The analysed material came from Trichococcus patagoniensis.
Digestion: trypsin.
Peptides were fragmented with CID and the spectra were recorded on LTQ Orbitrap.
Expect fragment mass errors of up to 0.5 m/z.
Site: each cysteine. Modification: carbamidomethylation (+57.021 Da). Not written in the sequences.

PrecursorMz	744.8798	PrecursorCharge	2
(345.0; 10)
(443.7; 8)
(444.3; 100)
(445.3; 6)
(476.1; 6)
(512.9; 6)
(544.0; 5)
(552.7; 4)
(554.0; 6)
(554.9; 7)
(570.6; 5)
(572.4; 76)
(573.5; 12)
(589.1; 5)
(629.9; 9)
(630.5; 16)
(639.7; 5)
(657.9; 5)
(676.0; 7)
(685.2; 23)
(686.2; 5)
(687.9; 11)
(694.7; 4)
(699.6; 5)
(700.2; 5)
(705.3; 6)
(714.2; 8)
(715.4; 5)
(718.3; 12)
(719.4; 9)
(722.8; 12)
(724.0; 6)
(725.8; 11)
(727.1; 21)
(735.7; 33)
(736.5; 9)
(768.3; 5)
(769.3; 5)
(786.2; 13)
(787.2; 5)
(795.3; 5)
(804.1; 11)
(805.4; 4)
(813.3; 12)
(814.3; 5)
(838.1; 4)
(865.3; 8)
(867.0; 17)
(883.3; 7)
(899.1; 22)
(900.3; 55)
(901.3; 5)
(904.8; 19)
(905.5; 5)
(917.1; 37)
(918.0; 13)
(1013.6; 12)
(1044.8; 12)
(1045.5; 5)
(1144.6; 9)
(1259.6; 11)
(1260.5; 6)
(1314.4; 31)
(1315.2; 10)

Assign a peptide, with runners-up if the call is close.
TQDMLSQIKPGDR, probability 99%

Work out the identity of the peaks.
  345.0 b3
  444.3 y4
  445.3 y4+i
  476.1 b4
  554.0 y5-18
  572.4 y5 or y10^2
  589.1 b5
  630.5 y11^2
  676.0 b6
  685.2 y6
  686.2 y6+i
  735.7 parent-18^2
  786.2 b7-18
  795.3 y7-18
  804.1 b7
  813.3 y7
  814.3 y7+i
  883.3 y8-17
  899.1 b8-18
  900.3 y8
  901.3 y8+i
  917.1 b8
  918.0 b8+i
  1013.6 y9
  1045.5 b9
  1144.6 y10
  1259.6 y11
  1260.5 y11+i
  1314.4 b12
  1315.2 b12+i

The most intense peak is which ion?
For m/z 444.3, the assignment is y4: the last 4 residues (PGDR), charge 1+.

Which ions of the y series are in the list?
y4, y6, y7, y8, y9, y10 and y11.

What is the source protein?
Protein translocase subunit yajC (C8U37_1339, A0A2T5I810), residues 32 to 44.

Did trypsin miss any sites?
Missed cleavages: none.